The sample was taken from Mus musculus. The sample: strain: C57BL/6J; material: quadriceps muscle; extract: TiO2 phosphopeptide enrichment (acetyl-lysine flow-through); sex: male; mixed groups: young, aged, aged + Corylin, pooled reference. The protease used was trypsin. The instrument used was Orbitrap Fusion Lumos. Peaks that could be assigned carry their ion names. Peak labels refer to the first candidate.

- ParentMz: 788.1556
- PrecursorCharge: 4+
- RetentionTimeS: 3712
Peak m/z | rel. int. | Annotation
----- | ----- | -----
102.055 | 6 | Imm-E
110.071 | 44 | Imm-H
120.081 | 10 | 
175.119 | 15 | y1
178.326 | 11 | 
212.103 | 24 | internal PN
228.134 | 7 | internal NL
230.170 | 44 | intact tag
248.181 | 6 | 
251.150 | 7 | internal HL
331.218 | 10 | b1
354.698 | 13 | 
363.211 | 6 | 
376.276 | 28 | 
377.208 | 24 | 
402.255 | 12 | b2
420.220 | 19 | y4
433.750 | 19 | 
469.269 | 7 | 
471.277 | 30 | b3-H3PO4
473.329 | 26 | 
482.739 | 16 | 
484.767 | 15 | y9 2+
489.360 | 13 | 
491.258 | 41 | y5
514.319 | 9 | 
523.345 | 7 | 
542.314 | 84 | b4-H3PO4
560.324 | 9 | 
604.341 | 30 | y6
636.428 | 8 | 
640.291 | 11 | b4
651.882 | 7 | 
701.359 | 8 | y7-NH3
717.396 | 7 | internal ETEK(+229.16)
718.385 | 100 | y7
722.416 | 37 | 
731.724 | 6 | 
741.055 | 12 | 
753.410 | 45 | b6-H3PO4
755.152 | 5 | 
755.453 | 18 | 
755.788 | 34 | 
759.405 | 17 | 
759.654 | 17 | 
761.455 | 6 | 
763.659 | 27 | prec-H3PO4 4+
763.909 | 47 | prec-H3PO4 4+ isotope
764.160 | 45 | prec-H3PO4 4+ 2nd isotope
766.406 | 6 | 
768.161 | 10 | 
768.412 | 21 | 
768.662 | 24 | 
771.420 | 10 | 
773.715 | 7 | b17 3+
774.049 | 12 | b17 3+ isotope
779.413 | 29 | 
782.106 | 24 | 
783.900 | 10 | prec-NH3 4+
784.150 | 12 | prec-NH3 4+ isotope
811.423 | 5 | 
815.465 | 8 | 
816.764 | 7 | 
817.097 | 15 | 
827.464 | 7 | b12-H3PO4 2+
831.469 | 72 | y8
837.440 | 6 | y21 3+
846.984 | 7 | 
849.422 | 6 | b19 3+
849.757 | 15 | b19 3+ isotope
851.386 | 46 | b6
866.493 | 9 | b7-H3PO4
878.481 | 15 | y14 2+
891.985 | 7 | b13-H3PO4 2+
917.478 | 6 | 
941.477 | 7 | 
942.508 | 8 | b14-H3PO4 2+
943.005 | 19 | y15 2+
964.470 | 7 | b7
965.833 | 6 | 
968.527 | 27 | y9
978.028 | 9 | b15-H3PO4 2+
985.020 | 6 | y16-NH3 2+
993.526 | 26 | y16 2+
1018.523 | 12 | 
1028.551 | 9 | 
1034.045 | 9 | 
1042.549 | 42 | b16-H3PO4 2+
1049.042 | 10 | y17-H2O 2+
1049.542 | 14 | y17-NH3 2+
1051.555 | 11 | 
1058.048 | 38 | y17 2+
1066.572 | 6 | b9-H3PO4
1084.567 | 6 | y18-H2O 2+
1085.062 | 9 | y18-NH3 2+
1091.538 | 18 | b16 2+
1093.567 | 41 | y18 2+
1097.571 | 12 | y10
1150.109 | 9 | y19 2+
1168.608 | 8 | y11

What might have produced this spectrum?
* (+229.16)-TAS(+79.97)APNLAETEK(+229.16)ETAEHLNLAGTSR (prob. 99%)